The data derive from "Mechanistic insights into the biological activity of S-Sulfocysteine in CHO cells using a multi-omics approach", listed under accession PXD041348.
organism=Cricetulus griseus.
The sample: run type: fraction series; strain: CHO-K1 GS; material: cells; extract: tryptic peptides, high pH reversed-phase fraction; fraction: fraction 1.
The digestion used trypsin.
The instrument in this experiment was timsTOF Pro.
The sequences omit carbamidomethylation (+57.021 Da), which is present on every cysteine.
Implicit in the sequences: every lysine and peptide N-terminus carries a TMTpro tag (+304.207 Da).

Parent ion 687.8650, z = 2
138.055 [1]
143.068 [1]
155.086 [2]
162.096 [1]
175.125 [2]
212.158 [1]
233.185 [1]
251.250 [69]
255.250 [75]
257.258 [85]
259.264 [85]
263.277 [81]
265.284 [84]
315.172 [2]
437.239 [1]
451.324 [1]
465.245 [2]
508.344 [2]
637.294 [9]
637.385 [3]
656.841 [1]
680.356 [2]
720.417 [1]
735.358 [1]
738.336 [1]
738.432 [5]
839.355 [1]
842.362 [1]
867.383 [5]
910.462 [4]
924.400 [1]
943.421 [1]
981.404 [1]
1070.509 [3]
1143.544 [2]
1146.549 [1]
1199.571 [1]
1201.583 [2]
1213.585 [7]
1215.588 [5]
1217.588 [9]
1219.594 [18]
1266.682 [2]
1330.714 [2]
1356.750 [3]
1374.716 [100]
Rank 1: CGDTEGK
Probability correct: 0.80
Annotation:
138.055 [1] "?"
143.068 [1] "?"
155.086 [2] "?"
162.096 [1] "?"
175.125 [2] "?"
212.158 [1] "?"
233.185 [1] "?"
251.250 [69] "?"
255.250 [75] "?"
257.258 [85] "?"
259.264 [85] "?"
263.277 [81] "?"
265.284 [84] "?"
315.172 [2] "?"
437.239 [1] "?"
451.324 [1] "y1"
465.245 [2] "b1"
508.344 [2] "y2"
637.294 [9] "b3"
637.385 [3] "y3"
656.841 [1] "?"
680.356 [2] "?"
720.417 [1] "y4-H2O"
735.358 [1] "?"
738.336 [1] "b4"
738.432 [5] "y4"
839.355 [1] "?"
842.362 [1] "?"
867.383 [5] "b5"
910.462 [4] "y6"
924.400 [1] "b6"
943.421 [1] "?"
981.404 [1] "?"
1070.509 [3] "?"
1143.544 [2] "?"
1146.549 [1] "?"
1199.571 [1] "?"
1201.583 [2] "?"
1213.585 [7] "?"
1215.588 [5] "?"
1217.588 [9] "?"
1219.594 [18] "?"
1266.682 [2] "?"
1330.714 [2] "?"
1356.750 [3] "?"
1374.716 [100] "parent"